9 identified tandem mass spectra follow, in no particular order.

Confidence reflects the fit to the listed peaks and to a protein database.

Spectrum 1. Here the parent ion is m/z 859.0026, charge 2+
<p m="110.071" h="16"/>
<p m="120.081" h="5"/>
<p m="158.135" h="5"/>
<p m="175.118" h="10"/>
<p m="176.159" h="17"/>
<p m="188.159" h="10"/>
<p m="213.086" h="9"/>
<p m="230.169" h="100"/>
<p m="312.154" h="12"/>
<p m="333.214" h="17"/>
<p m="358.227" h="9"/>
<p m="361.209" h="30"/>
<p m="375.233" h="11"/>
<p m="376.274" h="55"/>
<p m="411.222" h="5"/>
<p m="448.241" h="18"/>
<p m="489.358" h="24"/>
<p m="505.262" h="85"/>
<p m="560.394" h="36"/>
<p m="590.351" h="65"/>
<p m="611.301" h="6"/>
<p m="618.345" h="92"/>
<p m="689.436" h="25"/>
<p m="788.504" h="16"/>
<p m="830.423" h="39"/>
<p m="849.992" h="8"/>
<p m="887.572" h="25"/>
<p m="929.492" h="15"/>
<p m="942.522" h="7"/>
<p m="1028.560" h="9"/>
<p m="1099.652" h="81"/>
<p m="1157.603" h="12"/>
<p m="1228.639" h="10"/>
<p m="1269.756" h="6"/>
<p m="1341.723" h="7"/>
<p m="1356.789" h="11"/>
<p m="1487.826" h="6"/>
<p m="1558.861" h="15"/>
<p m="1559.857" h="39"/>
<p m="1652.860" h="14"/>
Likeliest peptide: (+229.16)-MSGIPDVVEALK(+229.16)
Confidence: high, 99%
Fragment matches: [(376.274, "y1"), (489.358, "y2"), (560.394, "y3"), (689.436, "y4"), (788.504, "y5"), (887.572, "y6"), (1099.652, "y8"), (1269.756, "y10"), (1356.789, "y11"), (361.209, "b1"), (448.241, "b2"), (505.262, "b3"), (618.345, "b4"), (830.423, "b6"), (929.492, "b7"), (1028.560, "b8"), (1157.603, "b9"), (1228.639, "b10"), (1341.723, "b11"), (333.214, "a1"), (590.351, "a4"), (849.992, "parent-H2O^2"), (213.086, "int PD"), (312.154, "int PDV"), (411.222, "int PDVV"), (611.301, "int PDVVEA"), (230.169, "tag ion")]

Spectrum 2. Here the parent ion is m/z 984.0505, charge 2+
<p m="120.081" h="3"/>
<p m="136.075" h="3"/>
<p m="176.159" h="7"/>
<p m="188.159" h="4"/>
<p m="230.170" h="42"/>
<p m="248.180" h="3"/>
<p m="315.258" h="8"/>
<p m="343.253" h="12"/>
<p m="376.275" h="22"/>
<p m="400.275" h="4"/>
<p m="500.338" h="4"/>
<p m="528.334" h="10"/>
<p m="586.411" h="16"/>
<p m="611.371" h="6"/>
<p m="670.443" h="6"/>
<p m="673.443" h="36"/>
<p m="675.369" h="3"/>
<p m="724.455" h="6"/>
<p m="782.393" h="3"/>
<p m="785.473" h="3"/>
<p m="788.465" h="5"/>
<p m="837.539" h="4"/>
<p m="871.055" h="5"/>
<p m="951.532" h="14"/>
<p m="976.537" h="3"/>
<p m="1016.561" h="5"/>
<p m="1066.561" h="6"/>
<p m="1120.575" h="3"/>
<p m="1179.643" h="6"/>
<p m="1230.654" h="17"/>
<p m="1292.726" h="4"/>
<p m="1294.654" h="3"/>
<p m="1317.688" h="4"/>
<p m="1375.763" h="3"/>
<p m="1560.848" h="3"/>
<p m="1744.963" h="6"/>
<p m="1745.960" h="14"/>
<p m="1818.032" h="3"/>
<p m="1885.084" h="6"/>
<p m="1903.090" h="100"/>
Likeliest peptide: (+229.16)-LGQM(+15.99)ILDYDSPLK(+229.16)
Confidence: high, 99%
Fragment matches: [(376.275, "y1"), (586.411, "y3"), (673.443, "y4"), (951.532, "y6"), (1066.561, "y7"), (1292.726, "y9"), (343.253, "b1"), (400.275, "b2"), (528.334, "b3"), (675.369, "b4"), (1016.561, "b7"), (1294.654, "b9"), (1375.763, "y10-CH4SO"), (1560.848, "y12-CH4SO"), (611.371, "b4-CH4SO"), (724.455, "b5-CH4SO"), (837.539, "b6-CH4SO"), (1230.654, "b9-CH4SO"), (1317.688, "b10-CH4SO"), (315.258, "a1"), (500.338, "a3"), (136.075, "Imm-Y"), (230.170, "tag ion")]

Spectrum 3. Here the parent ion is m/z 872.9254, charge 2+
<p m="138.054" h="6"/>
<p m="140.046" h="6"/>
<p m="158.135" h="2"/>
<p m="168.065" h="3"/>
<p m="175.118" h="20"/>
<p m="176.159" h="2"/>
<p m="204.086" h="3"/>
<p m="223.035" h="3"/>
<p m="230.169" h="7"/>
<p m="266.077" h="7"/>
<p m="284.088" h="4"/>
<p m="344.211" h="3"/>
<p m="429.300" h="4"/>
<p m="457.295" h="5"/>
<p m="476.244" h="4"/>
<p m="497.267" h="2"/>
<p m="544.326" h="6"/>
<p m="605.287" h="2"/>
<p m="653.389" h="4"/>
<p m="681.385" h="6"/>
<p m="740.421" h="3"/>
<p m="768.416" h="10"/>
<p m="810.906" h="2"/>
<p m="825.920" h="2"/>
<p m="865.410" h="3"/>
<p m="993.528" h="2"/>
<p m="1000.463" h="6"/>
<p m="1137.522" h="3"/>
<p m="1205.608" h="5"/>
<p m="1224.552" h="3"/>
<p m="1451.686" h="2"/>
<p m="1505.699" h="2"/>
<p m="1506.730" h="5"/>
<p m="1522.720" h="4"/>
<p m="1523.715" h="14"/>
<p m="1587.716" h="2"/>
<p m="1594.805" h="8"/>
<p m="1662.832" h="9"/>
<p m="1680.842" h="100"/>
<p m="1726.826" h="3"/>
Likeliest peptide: (+229.16)-GGLSHSPQM(+15.99)EVSDR
Confidence: high, 99%
Fragment matches: [(175.118, "y1"), (476.244, "y4"), (605.287, "y5"), (344.211, "b2"), (457.295, "b3"), (544.326, "b4"), (681.385, "b5"), (768.416, "b6"), (993.528, "b8"), (497.267, "b8^2"), (1000.463, "y9-CH4SO"), (1137.522, "y10-CH4SO"), (1224.552, "y11-CH4SO"), (1205.608, "b10-CH4SO"), (1506.730, "b13-CH4SO"), (429.300, "a3"), (653.389, "a5"), (740.421, "a6"), (230.169, "tag ion")]

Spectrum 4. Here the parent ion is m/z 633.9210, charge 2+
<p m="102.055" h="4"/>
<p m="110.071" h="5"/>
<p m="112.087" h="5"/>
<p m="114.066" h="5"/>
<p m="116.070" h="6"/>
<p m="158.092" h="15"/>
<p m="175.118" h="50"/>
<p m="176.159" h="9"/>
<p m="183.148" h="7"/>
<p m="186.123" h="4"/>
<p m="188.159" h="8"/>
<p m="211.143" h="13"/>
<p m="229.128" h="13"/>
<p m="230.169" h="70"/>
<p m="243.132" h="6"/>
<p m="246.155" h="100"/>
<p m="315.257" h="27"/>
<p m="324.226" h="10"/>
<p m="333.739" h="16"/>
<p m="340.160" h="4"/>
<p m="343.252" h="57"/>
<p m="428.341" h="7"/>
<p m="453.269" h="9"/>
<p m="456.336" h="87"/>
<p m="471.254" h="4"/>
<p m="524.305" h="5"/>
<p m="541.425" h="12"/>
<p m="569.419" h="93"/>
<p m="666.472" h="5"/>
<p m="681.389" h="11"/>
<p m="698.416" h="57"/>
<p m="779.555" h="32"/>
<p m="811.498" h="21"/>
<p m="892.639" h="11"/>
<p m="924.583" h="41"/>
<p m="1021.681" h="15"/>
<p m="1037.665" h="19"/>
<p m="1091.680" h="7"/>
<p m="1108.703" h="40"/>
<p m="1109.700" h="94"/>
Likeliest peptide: (+229.16)-LLIPILEAR
Confidence: high, 99%
Fragment matches: [(175.118, "y1"), (246.155, "y2"), (698.416, "y6"), (811.498, "y7"), (924.583, "y8"), (343.252, "b1"), (456.336, "b2"), (569.419, "b3"), (666.472, "b4"), (779.555, "b5"), (892.639, "b6"), (1021.681, "b7"), (158.092, "y1-NH3"), (229.128, "y2-NH3"), (471.254, "y4-NH3"), (681.389, "y6-NH3"), (315.257, "a1"), (428.341, "a2"), (541.425, "a3"), (183.148, "int IP-CO"), (211.143, "int IP"), (243.132, "int LE"), (324.226, "int LIP"), (453.269, "int PILE"), (524.305, "int PILEA"), (102.055, "Imm-E"), (112.087, "Imm-R-NH3"), (230.169, "tag ion")]

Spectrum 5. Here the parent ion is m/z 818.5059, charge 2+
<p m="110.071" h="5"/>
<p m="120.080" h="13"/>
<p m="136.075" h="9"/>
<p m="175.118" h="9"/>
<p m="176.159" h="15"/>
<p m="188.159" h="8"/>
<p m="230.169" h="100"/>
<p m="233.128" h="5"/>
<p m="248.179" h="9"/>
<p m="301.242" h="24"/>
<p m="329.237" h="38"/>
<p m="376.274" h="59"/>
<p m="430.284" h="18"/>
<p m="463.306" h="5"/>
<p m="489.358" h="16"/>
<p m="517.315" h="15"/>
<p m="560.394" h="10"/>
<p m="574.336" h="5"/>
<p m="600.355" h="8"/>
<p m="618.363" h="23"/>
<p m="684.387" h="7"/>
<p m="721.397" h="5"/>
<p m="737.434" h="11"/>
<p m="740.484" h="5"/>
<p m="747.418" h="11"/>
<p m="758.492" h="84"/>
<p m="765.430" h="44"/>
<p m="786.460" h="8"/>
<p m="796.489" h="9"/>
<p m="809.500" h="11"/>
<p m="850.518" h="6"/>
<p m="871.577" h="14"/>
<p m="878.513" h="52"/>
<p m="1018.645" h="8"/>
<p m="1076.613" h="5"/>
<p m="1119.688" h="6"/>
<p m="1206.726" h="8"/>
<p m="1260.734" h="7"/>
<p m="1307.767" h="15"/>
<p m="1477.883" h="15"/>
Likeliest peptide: (+229.16)-VTSTFLPTAIK(+229.16)
Confidence: high, 99%
Fragment matches: [(376.274, "y1"), (489.358, "y2"), (560.394, "y3"), (758.492, "y5"), (871.577, "y6"), (1018.645, "y7"), (1119.688, "y8"), (1206.726, "y9"), (1307.767, "y10"), (329.237, "b1"), (430.284, "b2"), (517.315, "b3"), (618.363, "b4"), (765.430, "b5"), (878.513, "b6"), (1076.613, "b8"), (1260.734, "b10"), (740.484, "y5-H2O"), (600.355, "b4-H2O"), (747.418, "b5-H2O"), (301.242, "a1"), (737.434, "a5"), (850.518, "a6"), (809.500, "parent-H2O^2"), (120.080, "Imm-F"), (230.169, "tag ion")]

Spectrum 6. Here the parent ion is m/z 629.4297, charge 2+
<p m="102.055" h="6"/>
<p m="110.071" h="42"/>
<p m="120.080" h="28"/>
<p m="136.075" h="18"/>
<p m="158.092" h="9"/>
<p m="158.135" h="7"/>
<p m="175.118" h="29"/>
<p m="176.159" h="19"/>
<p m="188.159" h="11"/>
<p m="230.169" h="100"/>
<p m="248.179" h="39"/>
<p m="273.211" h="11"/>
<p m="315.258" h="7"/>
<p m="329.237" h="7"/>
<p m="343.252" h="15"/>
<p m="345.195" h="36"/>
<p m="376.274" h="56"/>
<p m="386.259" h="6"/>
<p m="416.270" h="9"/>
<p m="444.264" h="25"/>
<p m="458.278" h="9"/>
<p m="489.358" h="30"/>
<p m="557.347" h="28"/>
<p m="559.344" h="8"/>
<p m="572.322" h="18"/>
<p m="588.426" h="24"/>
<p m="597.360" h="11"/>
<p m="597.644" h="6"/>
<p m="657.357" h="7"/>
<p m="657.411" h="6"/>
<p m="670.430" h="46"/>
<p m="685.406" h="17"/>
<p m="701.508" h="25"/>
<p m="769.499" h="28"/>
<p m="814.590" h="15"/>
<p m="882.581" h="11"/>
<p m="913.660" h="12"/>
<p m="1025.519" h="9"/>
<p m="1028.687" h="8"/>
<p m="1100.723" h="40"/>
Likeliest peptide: (+229.16)-DVLLVLK(+229.16)
Confidence: high, 99%
Fragment matches: [(376.274, "y1"), (489.358, "y2"), (588.426, "y3"), (701.508, "y4"), (814.590, "y5"), (913.660, "y6"), (345.195, "b1"), (444.264, "b2"), (557.347, "b3"), (670.430, "b4"), (769.499, "b5"), (882.581, "b6"), (416.270, "a2"), (230.169, "tag ion")]

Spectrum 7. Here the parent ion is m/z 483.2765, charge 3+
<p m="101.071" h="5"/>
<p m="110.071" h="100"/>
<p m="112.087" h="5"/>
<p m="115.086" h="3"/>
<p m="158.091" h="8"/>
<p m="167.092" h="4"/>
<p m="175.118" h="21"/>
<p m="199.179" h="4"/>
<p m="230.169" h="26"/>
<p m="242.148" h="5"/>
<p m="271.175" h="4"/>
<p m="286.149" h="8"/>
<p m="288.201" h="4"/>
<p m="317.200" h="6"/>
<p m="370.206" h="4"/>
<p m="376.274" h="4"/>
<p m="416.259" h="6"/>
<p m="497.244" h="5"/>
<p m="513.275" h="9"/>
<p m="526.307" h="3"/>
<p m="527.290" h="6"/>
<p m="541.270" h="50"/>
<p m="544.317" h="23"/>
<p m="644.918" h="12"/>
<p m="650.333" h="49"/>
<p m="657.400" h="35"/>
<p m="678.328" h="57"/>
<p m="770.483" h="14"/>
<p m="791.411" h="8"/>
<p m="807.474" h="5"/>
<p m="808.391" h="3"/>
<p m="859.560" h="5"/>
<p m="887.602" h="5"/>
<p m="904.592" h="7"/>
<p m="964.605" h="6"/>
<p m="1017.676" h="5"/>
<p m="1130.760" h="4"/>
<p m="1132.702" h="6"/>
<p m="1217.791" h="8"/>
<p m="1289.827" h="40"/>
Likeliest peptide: (+42.01)-SRPTGHLLQQLR
Confidence: high, 99%
Fragment matches: [(175.118, "y1"), (288.201, "y2"), (416.259, "y3"), (544.317, "y4"), (657.400, "y5"), (770.483, "y6"), (286.149, "b2"), (541.270, "b5"), (678.328, "b6"), (791.411, "b7"), (158.091, "y1-NH3"), (271.175, "y2-NH3"), (526.307, "y4-H2O"), (527.290, "y4-NH3"), (513.275, "a5"), (650.333, "a6"), (242.148, "int LQ"), (370.206, "int LQQ"), (101.071, "Imm-Q"), (110.071, "Imm-H"), (112.087, "Imm-R-NH3")]

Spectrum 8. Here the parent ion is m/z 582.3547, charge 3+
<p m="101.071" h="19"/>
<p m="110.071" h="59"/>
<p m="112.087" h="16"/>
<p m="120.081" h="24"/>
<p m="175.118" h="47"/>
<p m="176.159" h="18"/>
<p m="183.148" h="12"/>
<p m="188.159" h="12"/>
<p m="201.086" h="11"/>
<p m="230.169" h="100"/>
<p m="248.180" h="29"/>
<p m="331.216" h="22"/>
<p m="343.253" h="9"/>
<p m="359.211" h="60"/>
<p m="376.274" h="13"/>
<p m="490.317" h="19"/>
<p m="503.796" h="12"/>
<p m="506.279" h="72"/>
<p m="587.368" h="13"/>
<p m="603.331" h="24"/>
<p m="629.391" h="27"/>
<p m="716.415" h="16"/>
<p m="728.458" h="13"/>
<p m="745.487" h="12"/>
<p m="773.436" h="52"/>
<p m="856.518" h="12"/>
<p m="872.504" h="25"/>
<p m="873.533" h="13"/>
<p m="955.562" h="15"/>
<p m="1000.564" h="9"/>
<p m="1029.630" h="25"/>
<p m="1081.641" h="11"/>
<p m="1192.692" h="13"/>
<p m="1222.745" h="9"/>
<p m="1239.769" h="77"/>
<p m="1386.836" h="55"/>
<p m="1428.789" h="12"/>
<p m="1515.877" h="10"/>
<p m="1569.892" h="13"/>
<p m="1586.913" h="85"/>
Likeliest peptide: (+229.16)-EFPIGVQVNK(+229.16)R
Confidence: high, 99%
Fragment matches: [(175.118, "y1"), (745.487, "y4"), (1029.630, "y7"), (1239.769, "y9"), (1386.836, "y10"), (359.211, "b1"), (506.279, "b2"), (603.331, "b3"), (716.415, "b4"), (773.436, "b5"), (872.504, "b6"), (1000.564, "b7"), (629.391, "y3-NH3"), (728.458, "y4-NH3"), (856.518, "y5-NH3"), (1222.745, "y9-NH3"), (331.216, "a1"), (101.071, "Imm-Q"), (112.087, "Imm-R-NH3"), (120.081, "Imm-F"), (230.169, "tag ion")]

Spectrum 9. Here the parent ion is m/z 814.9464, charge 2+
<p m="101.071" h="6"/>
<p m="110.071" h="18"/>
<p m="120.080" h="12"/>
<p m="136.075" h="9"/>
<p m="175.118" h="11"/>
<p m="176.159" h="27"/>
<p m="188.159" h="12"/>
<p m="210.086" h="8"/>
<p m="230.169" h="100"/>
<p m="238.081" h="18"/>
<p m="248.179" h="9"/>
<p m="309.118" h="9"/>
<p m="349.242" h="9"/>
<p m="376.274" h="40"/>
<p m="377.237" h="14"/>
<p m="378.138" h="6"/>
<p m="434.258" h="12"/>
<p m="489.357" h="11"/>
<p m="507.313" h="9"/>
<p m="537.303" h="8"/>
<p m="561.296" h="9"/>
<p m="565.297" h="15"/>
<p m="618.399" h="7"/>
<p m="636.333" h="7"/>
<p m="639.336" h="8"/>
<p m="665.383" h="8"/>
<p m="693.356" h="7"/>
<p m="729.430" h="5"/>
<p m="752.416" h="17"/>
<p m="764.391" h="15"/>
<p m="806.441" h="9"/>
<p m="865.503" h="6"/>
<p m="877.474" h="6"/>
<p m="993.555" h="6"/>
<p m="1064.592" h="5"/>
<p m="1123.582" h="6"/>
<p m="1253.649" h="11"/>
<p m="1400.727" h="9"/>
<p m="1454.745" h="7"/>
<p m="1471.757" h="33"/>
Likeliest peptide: (+229.16)-FGMAGALSGTMK(+229.16)
Confidence: high, 99%
Fragment matches: [(376.274, "y1"), (507.313, "y2"), (665.383, "y4"), (752.416, "y5"), (865.503, "y6"), (993.555, "y8"), (1064.592, "y9"), (377.237, "b1"), (434.258, "b2"), (565.297, "b3"), (636.333, "b4"), (693.356, "b5"), (764.391, "b6"), (877.474, "b7"), (349.242, "a1"), (537.303, "a3"), (120.080, "Imm-F"), (230.169, "tag ion")]

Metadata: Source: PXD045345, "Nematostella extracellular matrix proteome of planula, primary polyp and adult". Organism: Nematostella vectensis. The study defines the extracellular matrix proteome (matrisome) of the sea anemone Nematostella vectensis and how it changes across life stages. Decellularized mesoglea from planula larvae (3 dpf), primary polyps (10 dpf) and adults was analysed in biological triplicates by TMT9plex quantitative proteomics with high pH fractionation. Peptides were produced with trypsin as the protease. The spectra were recorded on Q Exactive.